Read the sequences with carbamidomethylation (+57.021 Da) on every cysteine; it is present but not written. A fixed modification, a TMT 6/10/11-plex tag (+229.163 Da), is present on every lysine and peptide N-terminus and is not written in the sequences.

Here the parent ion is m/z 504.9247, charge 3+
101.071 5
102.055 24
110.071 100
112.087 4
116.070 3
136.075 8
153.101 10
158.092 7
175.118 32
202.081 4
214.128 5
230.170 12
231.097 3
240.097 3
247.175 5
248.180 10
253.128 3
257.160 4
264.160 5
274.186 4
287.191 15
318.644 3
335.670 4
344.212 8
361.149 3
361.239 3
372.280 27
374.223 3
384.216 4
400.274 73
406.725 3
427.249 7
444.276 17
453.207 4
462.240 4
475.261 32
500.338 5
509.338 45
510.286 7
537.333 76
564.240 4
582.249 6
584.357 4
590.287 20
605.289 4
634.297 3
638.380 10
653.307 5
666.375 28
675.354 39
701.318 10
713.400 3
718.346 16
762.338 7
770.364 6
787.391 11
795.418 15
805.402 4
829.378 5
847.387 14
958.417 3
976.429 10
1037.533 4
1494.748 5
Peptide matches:
#1 GIHEEQDSNVR, probability 0.99
PTMs: only the fixed ones
Precursor error: -0.6 ppm
Share of listed intensity explained: 72%
Protein: Importin-5 (NEMVEDRAFT_v1g235624, A7SKV7)
Location: 79-89
Neutral mass: 1511.752 Da
Residues whose order the peaks leave open: S8-N9
Peaks accounted for: 101.071 imm Q, 102.055 imm E, 110.071 imm H, 112.087 imm R-NH3, 158.092 y1-NH3, 175.118 y1, 202.081 internal SN, 230.170 cleaved tag, 257.160 y2-NH3, 274.186 y2, 287.191 b1, 372.280 a2, 400.274 b2, 462.240 b6(2+), 475.261 y4, 509.338 a3, 537.333 b3, 590.287 y5, 638.380 a4, 666.375 b4, 701.318 y6-NH3, 718.346 y6, 795.418 b5, 829.378 y7-H2O, 847.387 y7, 958.417 y8-H2O, 976.429 y8

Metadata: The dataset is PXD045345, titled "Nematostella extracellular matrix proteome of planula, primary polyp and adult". Source species: Nematostella vectensis. Sample conditions: material: decellularized mesoglea (extracellular matrix). The enzyme used for digestion was trypsin. The spectra were recorded on Q Exactive.